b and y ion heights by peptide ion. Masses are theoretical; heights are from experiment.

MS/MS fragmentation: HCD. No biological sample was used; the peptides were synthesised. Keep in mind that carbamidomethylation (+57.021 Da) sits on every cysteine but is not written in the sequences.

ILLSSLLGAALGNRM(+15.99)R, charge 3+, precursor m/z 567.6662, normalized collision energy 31
moz=175.119, ab=0.019, ann=y1 / moz=227.175, ab=0.317, ann=b2 / moz=340.259, ab=0.033, ann=b3 /
moz=481.253, ab=0.078, ann=y9²⁺ / moz=514.324, ab=0.010, ann=b5 / moz=537.795, ab=0.067, ann=y10²⁺ /
moz=594.338, ab=0.043, ann=y11²⁺ / moz=637.854, ab=0.163, ann=y12²⁺ / moz=681.370, ab=0.512, ann=y13²⁺ /
moz=737.912, ab=1.000, ann=y14²⁺ / moz=794.454, ab=0.182, ann=y15²⁺

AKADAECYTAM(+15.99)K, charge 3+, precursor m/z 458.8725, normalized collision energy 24
moz=147.113, ab=0.054, ann=y1 / moz=200.139, ab=0.112, ann=b2 / moz=233.620, ab=0.103, ann=y4²⁺ /
moz=271.176, ab=0.028, ann=b3 / moz=293.645, ab=0.188, ann=b6²⁺ / moz=294.148, ab=0.209, ann=y2 /
moz=315.152, ab=0.100, ann=y5²⁺ / moz=365.185, ab=0.369, ann=y3 / moz=373.661, ab=0.169, ann=b7²⁺ /
moz=386.203, ab=0.101, ann=b4 / moz=395.167, ab=0.269, ann=y6²⁺ / moz=457.241, ab=0.253, ann=b5 /
moz=466.233, ab=1.000, ann=y4 / moz=505.716, ab=0.055, ann=b9²⁺ / moz=586.283, ab=0.555, ann=b6 /
moz=629.296, ab=0.901, ann=y5 / moz=652.286, ab=0.026, ann=y11²⁺ / moz=746.314, ab=0.441, ann=b7 /
moz=789.327, ab=0.302, ann=y6 / moz=909.377, ab=0.068, ann=b8

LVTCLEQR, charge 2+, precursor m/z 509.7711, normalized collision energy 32
moz=175.119, ab=0.342, ann=y1 / moz=213.160, ab=0.270, ann=b2 / moz=303.178, ab=0.124, ann=y2 /
moz=353.171, ab=0.037, ann=y5²⁺ / moz=403.695, ab=0.126, ann=y6²⁺ / moz=432.220, ab=0.116, ann=y3 /
moz=545.304, ab=0.216, ann=y4 / moz=705.335, ab=0.258, ann=y5 / moz=716.365, ab=0.045, ann=b6 /
moz=806.383, ab=1.000, ann=y6 / moz=905.451, ab=0.092, ann=y7

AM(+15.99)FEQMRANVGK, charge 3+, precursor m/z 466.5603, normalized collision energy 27
moz=147.113, ab=0.106, ann=y1 / moz=204.134, ab=0.055, ann=y2 / moz=219.080, ab=0.066, ann=b2 /
moz=303.203, ab=0.015, ann=y3 / moz=322.696, ab=0.005, ann=y6²⁺ / moz=366.148, ab=0.008, ann=b3 /
moz=388.216, ab=0.016, ann=y7²⁺ / moz=417.246, ab=0.008, ann=y4 / moz=452.245, ab=0.080, ann=y8²⁺ /
moz=488.283, ab=0.007, ann=y5 / moz=516.766, ab=0.144, ann=y9²⁺ / moz=548.239, ab=0.006, ann=b9²⁺ /
moz=590.301, ab=1.000, ann=y10²⁺ / moz=644.384, ab=0.007, ann=y6 / moz=663.818, ab=0.123, ann=y11²⁺ /
moz=775.424, ab=0.014, ann=y7 / moz=903.483, ab=0.020, ann=y8

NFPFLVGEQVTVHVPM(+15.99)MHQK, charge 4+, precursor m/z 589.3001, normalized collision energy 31
moz=147.113, ab=0.084, ann=y1 / moz=262.119, ab=0.343, ann=b2 / moz=263.125, ab=0.037, ann=y6³⁺ /
moz=275.171, ab=0.081, ann=y2 / moz=359.171, ab=0.080, ann=b3 / moz=394.183, ab=0.074, ann=y6²⁺ /
moz=408.539, ab=0.038, ann=y10³⁺ / moz=412.230, ab=0.100, ann=y3 / moz=441.562, ab=0.031, ann=y11³⁺ /
moz=443.717, ab=0.046, ann=y7²⁺ / moz=506.240, ab=0.087, ann=b4 / moz=512.247, ab=0.254, ann=y8²⁺ /
moz=527.262, ab=0.028, ann=y13³⁺ / moz=543.271, ab=0.031, ann=y4 / moz=561.781, ab=0.100, ann=y9²⁺ /
moz=612.305, ab=0.463, ann=y10²⁺ / moz=619.324, ab=0.222, ann=b5 / moz=661.839, ab=0.421, ann=y11²⁺ /
moz=698.361, ab=0.258, ann=y18³⁺ / moz=725.868, ab=0.202, ann=y12²⁺ / moz=734.883, ab=0.027, ann=b13²⁺ /
moz=747.383, ab=0.025, ann=y19³⁺ / moz=775.414, ab=0.054, ann=b7 / moz=787.359, ab=1.000, ann=y6 /
moz=790.390, ab=0.093, ann=y13²⁺ / moz=818.900, ab=0.810, ann=y14²⁺ / moz=868.435, ab=0.365, ann=y15²⁺ /
moz=886.427, ab=0.209, ann=y7 / moz=924.977, ab=0.287, ann=y16²⁺ / moz=998.511, ab=0.170, ann=y17²⁺ /
moz=1023.486, ab=0.240, ann=y8 / moz=1122.555, ab=0.055, ann=y9 / moz=1223.602, ab=0.061, ann=y10

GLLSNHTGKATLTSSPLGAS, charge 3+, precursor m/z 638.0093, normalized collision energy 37
moz=106.050, ab=1.000, ann=y1 / moz=171.113, ab=0.571, ann=b2 / moz=177.087, ab=0.410, ann=y2 /
moz=234.108, ab=0.062, ann=y3 / moz=284.197, ab=0.297, ann=b3 / moz=371.229, ab=0.063, ann=b4 /
moz=444.245, ab=0.228, ann=y5 / moz=490.270, ab=0.041, ann=b10²⁺ / moz=540.793, ab=0.064, ann=b11²⁺ /
moz=597.336, ab=0.193, ann=b12²⁺ / moz=622.331, ab=0.269, ann=b6 / moz=647.859, ab=0.131, ann=b13²⁺ /
moz=691.375, ab=0.076, ann=b14²⁺ / moz=723.378, ab=0.225, ann=b7 / moz=734.891, ab=0.242, ann=b15²⁺ /
moz=780.400, ab=0.080, ann=b8 / moz=783.418, ab=0.049, ann=b16²⁺ / moz=908.495, ab=0.152, ann=b9 /
moz=979.532, ab=0.053, ann=b10 / moz=1080.580, ab=0.078, ann=b11

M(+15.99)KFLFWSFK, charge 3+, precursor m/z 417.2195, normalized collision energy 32
moz=147.113, ab=0.716, ann=y1 / moz=276.138, ab=0.343, ann=b2 / moz=294.181, ab=0.642, ann=y2 /
moz=342.183, ab=0.053, ann=b5²⁺ / moz=381.213, ab=1.000, ann=y3 / moz=423.206, ab=0.531, ann=b3 /
moz=536.290, ab=0.348, ann=b4 / moz=567.293, ab=0.805, ann=y4 / moz=683.359, ab=0.073, ann=b5 /
moz=714.361, ab=0.130, ann=y5

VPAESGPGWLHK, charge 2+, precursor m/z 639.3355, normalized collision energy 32
moz=147.113, ab=0.061, ann=y1 / moz=197.128, ab=0.141, ann=b2 / moz=268.166, ab=0.062, ann=b3 /
moz=284.172, ab=0.180, ann=y2 / moz=369.208, ab=0.036, ann=y6²⁺ / moz=397.208, ab=0.059, ann=b4 /
moz=397.256, ab=0.076, ann=y3 / moz=397.719, ab=0.007, ann=y7²⁺ / moz=441.235, ab=0.022, ann=y8²⁺ /
moz=484.240, ab=0.020, ann=b5 / moz=505.756, ab=0.028, ann=y9²⁺ / moz=541.262, ab=0.068, ann=b6 /
moz=541.275, ab=0.068, ann=y10²⁺ / moz=566.283, ab=0.026, ann=b11²⁺ / moz=583.335, ab=0.023, ann=y4 /
moz=589.801, ab=1.000, ann=y11²⁺ / moz=640.357, ab=0.017, ann=y5 / moz=695.336, ab=0.006, ann=b8 /
moz=737.409, ab=0.124, ann=y6 / moz=794.431, ab=0.149, ann=y7 / moz=881.463, ab=0.268, ann=y8 /
moz=994.499, ab=0.039, ann=b10 / moz=1010.505, ab=0.177, ann=y9 / moz=1081.542, ab=0.294, ann=y10 /
moz=1131.558, ab=0.012, ann=b11 / moz=1178.595, ab=0.068, ann=y11

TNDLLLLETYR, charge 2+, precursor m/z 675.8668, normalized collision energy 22
moz=175.119, ab=0.037, ann=y1 / moz=216.098, ab=0.196, ann=b2 / moz=331.125, ab=0.424, ann=b3 /
moz=338.182, ab=0.084, ann=y2 / moz=439.230, ab=0.186, ann=y3 / moz=444.209, ab=0.376, ann=b4 /
moz=454.266, ab=0.004, ann=y7²⁺ / moz=510.808, ab=0.001, ann=y8²⁺ / moz=557.293, ab=0.355, ann=b5 /
moz=568.273, ab=0.485, ann=y4 / moz=625.343, ab=0.042, ann=y10²⁺ / moz=670.377, ab=0.245, ann=b6 /
moz=681.357, ab=0.749, ann=y5 / moz=783.461, ab=0.106, ann=b7 / moz=794.441, ab=1.000, ann=y6 /
moz=907.525, ab=0.631, ann=y7 / moz=912.504, ab=0.041, ann=b8 / moz=1013.551, ab=0.026, ann=b9 /
moz=1020.609, ab=0.168, ann=y8 / moz=1135.636, ab=0.271, ann=y9 / moz=1176.615, ab=0.002, ann=b10 /
moz=1249.679, ab=0.009, ann=y10

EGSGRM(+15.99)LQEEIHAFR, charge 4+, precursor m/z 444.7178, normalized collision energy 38
moz=175.119, ab=0.349, ann=y1 / moz=187.071, ab=0.022, ann=b2 / moz=265.645, ab=0.702, ann=y4²⁺ /
moz=322.187, ab=0.404, ann=y2 / moz=374.176, ab=0.012, ann=b7²⁺ / moz=386.709, ab=0.032, ann=y6²⁺ /
moz=393.224, ab=1.000, ann=y3 / moz=487.226, ab=0.011, ann=b5 / moz=501.589, ab=0.020, ann=y12³⁺ /
moz=515.259, ab=0.022, ann=y8²⁺ / moz=530.283, ab=0.917, ann=y4 / moz=643.367, ab=0.235, ann=y5 /
moz=772.410, ab=0.159, ann=y6 / moz=901.453, ab=0.103, ann=y7